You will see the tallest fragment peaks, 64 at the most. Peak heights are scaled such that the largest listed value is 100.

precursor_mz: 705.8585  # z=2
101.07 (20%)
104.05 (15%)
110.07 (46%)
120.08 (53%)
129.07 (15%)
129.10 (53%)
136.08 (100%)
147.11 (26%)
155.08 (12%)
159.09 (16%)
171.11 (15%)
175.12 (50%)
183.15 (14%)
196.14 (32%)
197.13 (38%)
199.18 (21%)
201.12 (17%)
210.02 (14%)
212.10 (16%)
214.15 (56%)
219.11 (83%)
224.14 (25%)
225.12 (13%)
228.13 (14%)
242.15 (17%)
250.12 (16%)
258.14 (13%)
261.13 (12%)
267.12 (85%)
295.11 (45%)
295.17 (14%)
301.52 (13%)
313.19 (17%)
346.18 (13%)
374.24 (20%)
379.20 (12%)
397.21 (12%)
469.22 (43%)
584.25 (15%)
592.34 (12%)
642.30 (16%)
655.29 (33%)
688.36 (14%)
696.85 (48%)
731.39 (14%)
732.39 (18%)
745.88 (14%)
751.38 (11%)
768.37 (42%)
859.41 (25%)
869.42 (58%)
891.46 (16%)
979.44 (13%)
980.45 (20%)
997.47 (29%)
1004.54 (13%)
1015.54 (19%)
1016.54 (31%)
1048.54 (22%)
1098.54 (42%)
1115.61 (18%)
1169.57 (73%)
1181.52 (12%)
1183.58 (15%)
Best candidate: QLATQTLADMYR
Match probability: 99%
Formula: C60H99N17O20S
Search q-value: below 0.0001
Source protein: Dihydroorotate dehydrogenase (quinone), mitochondrial (DPMN_173879, A0A9D4E2E8)
Location: 347-358
Neutral mass: 1409.702 Da
Peak labels:
101.07 (20%) = a1
104.05 (15%) = imm(M)
110.07 (46%) = none
120.08 (53%) = none
129.07 (15%) = none
129.10 (53%) = none
136.08 (100%) = imm(Y)
147.11 (26%) = none
155.08 (12%) = none
159.09 (16%) = none
171.11 (15%) = none
175.12 (50%) = y1
183.15 (14%) = none
196.14 (32%) = none
197.13 (38%) = none
199.18 (21%) = none
201.12 (17%) = none
210.02 (14%) = none
212.10 (16%) = none
214.15 (56%) = a2
219.11 (83%) = none
224.14 (25%) = b2-18
225.12 (13%) = b2-17
228.13 (14%) = none
242.15 (17%) = b2
250.12 (16%) = none
258.14 (13%) = none
261.13 (12%) = none
267.12 (85%) = internal-MY-28
295.11 (45%) = internal-MY
295.17 (14%) = b3-18
301.52 (13%) = none
313.19 (17%) = b3
346.18 (13%) = none
374.24 (20%) = none
379.20 (12%) = none
397.21 (12%) = b4-17
469.22 (43%) = y3
584.25 (15%) = y4
592.34 (12%) = none
642.30 (16%) = none
655.29 (33%) = y5
688.36 (14%) = none
696.85 (48%) = precursor-18^2
731.39 (14%) = none
732.39 (18%) = none
745.88 (14%) = none
751.38 (11%) = none
768.37 (42%) = y6
859.41 (25%) = none
869.42 (58%) = y7
891.46 (16%) = none
979.44 (13%) = none
980.45 (20%) = y8-17
997.47 (29%) = y8
1004.54 (13%) = none
1015.54 (19%) = none
1016.54 (31%) = none
1048.54 (22%) = none
1098.54 (42%) = y9
1115.61 (18%) = none
1169.57 (73%) = y10
1181.52 (12%) = none
1183.58 (15%) = none

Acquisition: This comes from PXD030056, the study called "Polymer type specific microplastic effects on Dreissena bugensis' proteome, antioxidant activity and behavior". Sample: Dreissena rostriformis bugensis. Quagga mussels (Dreissena bugensis) were exposed for nine days to microplastic particles of polyamide, polyethylene terephthalate, polystyrene or polylactic acid, or to ground mussel shell as a natural particle control. Behaviour, antioxidant enzyme activity and the digestive gland proteome were compared between exposure groups. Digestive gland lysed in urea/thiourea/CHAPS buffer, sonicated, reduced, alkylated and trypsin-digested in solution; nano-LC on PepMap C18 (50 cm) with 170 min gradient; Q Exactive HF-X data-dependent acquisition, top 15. Sample conditions: material: digestive gland. Digestion enzyme: trypsin. Spectra were acquired on Q Exactive HF-X.